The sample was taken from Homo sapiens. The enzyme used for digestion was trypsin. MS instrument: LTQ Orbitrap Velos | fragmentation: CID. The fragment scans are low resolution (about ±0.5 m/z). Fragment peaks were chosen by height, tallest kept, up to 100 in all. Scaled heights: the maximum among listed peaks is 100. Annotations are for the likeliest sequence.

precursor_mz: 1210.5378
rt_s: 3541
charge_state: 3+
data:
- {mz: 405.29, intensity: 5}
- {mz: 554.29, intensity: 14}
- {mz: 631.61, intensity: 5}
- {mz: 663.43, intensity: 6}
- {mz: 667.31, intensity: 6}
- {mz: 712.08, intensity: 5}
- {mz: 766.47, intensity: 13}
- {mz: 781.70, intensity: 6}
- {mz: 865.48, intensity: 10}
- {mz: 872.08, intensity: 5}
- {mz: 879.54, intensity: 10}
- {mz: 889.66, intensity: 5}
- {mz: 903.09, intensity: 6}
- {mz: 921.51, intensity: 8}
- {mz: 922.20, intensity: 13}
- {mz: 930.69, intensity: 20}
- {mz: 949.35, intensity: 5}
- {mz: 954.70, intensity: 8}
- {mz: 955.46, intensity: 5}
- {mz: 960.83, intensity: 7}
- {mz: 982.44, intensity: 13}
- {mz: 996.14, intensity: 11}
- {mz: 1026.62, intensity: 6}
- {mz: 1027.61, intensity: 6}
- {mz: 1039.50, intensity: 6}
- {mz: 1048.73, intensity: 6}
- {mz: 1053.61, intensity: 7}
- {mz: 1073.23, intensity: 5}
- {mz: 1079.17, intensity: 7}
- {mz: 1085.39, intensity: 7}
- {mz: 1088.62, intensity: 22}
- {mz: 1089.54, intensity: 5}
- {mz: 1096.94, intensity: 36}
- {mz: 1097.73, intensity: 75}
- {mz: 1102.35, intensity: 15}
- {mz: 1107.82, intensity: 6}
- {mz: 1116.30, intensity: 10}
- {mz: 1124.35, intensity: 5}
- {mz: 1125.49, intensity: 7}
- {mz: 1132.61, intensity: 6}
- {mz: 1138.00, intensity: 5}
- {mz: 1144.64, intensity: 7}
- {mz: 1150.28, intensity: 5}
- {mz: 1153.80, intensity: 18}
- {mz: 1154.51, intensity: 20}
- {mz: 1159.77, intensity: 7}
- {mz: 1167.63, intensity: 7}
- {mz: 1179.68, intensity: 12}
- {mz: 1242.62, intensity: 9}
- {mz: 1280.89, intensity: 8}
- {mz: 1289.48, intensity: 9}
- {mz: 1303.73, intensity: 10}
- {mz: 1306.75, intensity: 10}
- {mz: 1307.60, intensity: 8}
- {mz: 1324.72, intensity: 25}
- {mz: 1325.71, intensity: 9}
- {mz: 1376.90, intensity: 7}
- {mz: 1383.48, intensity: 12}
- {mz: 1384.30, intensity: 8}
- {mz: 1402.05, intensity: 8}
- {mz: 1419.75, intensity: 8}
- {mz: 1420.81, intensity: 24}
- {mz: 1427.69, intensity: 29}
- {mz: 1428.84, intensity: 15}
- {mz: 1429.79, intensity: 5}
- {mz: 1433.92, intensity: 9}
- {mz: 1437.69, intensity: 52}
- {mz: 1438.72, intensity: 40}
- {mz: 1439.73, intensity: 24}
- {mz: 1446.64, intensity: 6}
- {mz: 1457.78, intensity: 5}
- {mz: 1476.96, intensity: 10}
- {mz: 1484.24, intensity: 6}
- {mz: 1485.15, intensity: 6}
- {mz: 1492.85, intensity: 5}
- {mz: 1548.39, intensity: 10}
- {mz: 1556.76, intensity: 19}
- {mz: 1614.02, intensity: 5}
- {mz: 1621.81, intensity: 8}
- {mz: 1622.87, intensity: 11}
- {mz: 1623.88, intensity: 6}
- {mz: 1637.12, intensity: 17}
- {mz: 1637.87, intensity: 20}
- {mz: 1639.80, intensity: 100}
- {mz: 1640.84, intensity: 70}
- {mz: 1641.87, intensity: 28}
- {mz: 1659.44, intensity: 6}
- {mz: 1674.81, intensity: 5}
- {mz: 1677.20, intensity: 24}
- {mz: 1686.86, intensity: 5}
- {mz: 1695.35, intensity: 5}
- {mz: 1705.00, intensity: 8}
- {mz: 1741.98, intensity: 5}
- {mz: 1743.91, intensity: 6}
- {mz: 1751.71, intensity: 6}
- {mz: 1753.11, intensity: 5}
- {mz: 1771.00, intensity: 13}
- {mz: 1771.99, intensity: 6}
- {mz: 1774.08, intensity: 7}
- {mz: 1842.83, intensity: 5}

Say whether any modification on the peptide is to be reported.
No, none.

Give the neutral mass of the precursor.
3628.592 Da, found by subtracting 1.00728 from the m/z and multiplying the difference by 3.

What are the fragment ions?
y(8) = 879.54; y(9) +F = 1026.62; y(11) +SE = 1242.62; y(13) +AN = 1427.69; y(15) +PD = 1639.80; y(16) +M = 1771.00; y(17)^2+ +H = 954.70; y(19)^2+ +ST = 1048.73; y(20)^2+ +P = 1096.94; y(21)^2+ +I = 1153.80; y(24)^2+ +SAI = 1289.48; y(26)^2+ +TS = 1383.48; y(28)^2+ +SD = 1484.24; y(31)^2+ +GTF = 1637.12; b(6) = 663.43; b(8) +SD = 865.48; b(10) +TS = 1053.61; b(13) +SAI = 1324.72; b(14) +I = 1437.69; b(18)^2+ = 930.69; b(21)^2+ +MPD = 1102.35; b(32)^2+ = 1677.20; y(15)-NH3 = 1622.87; b(13)-H2O = 1306.75; b(14)-NH3 = 1420.81; b(19)^2+ or y(18)-H2O^2+ = 996.14; b(13) iso1 = 1325.71; y(13) iso1 = 1428.84; b(14) iso1 = 1438.72; y(15)-NH3 iso1 = 1623.88; y(15) iso1 = 1640.84; y(16) iso1 = 1771.99

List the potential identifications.
KNDGTFSDTSSAIIPSTHMPDANSEFSSGEIQMK - 90%

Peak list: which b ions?
b6, b8, b10, b13, b14, b18, b21 and b32.

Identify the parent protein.
Rab11 family-interacting protein 2 (RAB11FIP2, Q7L804), residues 175 to 208.

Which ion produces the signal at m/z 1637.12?
You are looking at y(31)^2+ at m/z 1637.12, which corresponds to the last 31 residues (GTFSDTSSAIIPSTHMPDANSEFSSGEIQMK), charge 2+.

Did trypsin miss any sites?
Missed cleavage count: 1; located after K1.